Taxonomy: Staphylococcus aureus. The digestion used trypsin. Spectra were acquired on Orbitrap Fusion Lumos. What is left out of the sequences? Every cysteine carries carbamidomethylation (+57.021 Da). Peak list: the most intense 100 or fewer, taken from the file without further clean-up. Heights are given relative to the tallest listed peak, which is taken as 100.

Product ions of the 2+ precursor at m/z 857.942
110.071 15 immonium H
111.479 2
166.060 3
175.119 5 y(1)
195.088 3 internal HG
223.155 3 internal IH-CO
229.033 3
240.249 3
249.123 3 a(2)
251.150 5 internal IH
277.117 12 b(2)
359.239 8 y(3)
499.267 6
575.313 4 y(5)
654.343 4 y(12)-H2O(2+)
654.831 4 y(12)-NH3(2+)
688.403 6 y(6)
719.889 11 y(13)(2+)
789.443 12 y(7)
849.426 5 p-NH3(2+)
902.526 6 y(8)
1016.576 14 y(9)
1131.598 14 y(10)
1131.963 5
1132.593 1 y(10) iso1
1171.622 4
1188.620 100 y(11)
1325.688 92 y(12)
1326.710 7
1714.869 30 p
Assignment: FEIHGDNLTITDAIR (99%)
Modified residues: none | Chemical formula: C75H119N21O25 | Theoretical neutral mass: 1713.8686 Da | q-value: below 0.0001 | Taxon: Staphylococcus aureus | Order not shown by the fragments: F1-E2, T11-D12, A13-I14